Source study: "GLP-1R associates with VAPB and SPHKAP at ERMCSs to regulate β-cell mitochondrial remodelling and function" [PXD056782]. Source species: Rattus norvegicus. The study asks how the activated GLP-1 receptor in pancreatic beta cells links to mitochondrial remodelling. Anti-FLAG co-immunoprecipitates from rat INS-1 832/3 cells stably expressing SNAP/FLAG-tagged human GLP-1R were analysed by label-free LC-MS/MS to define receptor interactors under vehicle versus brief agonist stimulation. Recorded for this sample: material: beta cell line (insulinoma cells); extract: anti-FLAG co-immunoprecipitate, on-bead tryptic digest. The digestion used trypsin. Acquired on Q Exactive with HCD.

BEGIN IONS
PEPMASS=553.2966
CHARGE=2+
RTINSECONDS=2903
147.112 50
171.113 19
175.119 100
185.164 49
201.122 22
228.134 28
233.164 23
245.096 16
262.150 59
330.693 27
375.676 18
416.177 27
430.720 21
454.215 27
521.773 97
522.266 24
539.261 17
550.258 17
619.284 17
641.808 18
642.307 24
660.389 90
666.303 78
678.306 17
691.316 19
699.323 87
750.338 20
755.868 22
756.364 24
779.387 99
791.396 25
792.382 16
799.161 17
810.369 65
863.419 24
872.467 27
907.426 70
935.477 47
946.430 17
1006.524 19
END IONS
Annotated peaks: 171.113 b2, 175.119 y1, 228.134 b3, 262.150 y2, 666.303 y6, 779.387 y7, 935.477 y9, 1006.524 y10
Proposed sequence: VAGVLTSTDSR
Chance of being right: 99%
PTMs: none; Molecular formula: C45H80N14O18; Share of listed intensity explained: 30%; Cleavages seen: 7 of 10; From protein: Metalloendopeptidase (Tll1, D3Z8U5); Species: Rattus norvegicus; Measured neutral mass: 1104.579 Da; Order taken from the database: T6-D9